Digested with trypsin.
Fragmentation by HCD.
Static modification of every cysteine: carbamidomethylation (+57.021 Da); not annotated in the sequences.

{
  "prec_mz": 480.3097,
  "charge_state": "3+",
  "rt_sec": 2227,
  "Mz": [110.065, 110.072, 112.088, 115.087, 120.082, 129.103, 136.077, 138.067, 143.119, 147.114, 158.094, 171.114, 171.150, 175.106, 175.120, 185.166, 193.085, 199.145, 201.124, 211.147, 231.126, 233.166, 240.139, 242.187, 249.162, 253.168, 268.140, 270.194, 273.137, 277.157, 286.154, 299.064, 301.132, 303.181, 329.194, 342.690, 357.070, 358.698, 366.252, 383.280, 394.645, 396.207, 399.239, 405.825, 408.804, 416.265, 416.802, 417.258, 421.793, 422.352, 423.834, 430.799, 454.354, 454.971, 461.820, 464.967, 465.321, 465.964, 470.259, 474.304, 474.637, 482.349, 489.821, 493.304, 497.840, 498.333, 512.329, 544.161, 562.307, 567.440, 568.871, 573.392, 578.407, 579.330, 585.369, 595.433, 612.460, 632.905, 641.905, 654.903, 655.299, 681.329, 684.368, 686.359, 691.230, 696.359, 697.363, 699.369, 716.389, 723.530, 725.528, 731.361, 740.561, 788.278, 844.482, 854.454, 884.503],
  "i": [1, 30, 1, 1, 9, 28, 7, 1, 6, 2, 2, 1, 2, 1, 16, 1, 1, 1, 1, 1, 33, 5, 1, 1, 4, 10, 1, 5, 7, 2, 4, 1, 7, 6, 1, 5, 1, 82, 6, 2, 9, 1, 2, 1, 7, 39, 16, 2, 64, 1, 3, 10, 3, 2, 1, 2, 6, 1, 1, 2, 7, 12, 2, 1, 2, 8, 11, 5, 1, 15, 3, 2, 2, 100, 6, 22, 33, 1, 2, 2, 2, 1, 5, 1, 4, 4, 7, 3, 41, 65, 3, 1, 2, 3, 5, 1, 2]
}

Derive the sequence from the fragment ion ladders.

The neutral mass of the precursor (m/z 480.3097, 3+) is 1437.907 Da.

y series, read from the C-terminus, beginning at water plus a proton (19.018):
y1 175.120: +156.102 = R
y2 303.181: +128.061 = Q
y3 416.265: +113.084 = L/I
y4 579.330: +163.065 = Y
y5 716.389: +137.059 = H
y6 844.482: +128.093 = K
MH+ exceeds the last y ion by 594.43, corresponding to a stretch that the mass alone does not identify

The b ladder begins at 1.007 (a proton) and is read from the N-terminus:
b2 270.194: +269.187 = a gap (could be L/I + R, in either order)
b3 383.280: +113.086 = L/I
b4 482.349: +99.069 = V
b5 595.433: +113.084 = L/I
b6 723.530: +128.097 = K

That gives {269.187}LVLKHYLQR; these steps do not settle the rest. I and L are not distinguished.

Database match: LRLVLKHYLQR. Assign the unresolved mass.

269.187 = LR (calculated 269.185)
Peptide mass: 1437.893 Da (calculated).

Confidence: confident, 99%
Fragment annotation:
110.072,immonium H
112.088,immonium R-NH3
136.077,immonium Y
158.094,y1-NH3+
175.120,y1+
233.166,b4-NH3++
242.187,internal LK
249.162,internal YL-CO
253.168,b2-NH3+
270.194,b2+
273.137,internal HY-CO
277.157,internal YL
286.154,y2-NH3+
301.132,internal HY
303.181,y2+
358.698,y5++
366.252,b3-NH3+
383.280,b3+
399.239,y3-NH3+
416.265,y3+
421.793,b7-H2O++
430.799,b7++
454.354,a4+
465.321,b4-NH3+
474.304,precursor-H2O+++
474.637,precursor-NH3+++
482.349,b4+
512.329,b8++
562.307,y4-NH3+
567.440,a5+
568.871,b9++
578.407,b5-NH3+
579.330,y4+
585.369,y9++
595.433,b5+
632.905,b10++
654.903,y10-NH3++
699.369,y5-NH3+
716.389,y5+
723.530,b6+
844.482,y6+